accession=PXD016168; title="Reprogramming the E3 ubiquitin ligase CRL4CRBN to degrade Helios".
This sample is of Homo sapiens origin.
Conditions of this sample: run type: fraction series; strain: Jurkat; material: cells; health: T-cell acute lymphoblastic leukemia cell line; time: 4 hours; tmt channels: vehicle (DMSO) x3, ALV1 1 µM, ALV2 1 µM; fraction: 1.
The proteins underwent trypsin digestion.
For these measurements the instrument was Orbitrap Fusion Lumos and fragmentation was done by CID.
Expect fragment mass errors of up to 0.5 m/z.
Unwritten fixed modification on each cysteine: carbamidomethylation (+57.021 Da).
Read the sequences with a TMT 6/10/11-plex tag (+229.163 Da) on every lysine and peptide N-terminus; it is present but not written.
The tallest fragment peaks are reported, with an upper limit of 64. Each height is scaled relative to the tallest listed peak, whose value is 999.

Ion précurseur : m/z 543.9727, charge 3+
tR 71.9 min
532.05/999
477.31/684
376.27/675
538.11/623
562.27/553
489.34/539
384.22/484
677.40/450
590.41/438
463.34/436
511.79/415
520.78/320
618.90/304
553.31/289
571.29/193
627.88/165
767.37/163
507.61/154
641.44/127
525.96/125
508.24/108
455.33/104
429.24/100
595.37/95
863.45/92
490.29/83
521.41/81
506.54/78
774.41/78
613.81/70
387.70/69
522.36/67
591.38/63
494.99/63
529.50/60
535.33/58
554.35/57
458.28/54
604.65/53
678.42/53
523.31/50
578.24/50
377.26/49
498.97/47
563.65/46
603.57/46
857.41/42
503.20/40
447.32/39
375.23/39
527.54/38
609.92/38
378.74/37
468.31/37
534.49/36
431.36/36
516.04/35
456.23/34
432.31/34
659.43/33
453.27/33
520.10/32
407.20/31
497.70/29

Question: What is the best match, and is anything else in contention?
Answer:
1) LDHGDWSTLK | secure

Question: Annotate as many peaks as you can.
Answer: y(1) = 376.27, y(2) = 489.34, y(3) = 590.41, y(4) = 677.40, y(5) = 863.45, b(2) = 458.28, b(3) = 595.37, b(5) = 767.37, b(5)++ = 384.22, b(6)++ = 477.31, b(7)++ = 520.78, b(8)++ = 571.29, b(9)++ = 627.88, y(4)-H2O = 659.43, b(8)-H2O++ = 562.27, b(9)-H2O++ = 618.90, precursor-H2O+++ = 538.11, y(1) iso1 = 377.26, y(2) iso1 = 490.29, y(3) iso1 = 591.38, y(4) iso1 = 678.42

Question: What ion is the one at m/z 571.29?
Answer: The identity of the m/z 571.29 peak is b(8)++: the first 8 residues (LDHGDWST), charge 2+.

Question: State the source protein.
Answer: Cytoplasmic dynein 2 intermediate chain 2 (DYNC2I2, Q96EX3), residues 183 to 192.

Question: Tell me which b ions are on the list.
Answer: b2, b3, b5, b6, b7, b8 and b9.

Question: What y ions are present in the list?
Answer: y1, y2, y3, y4 and y5.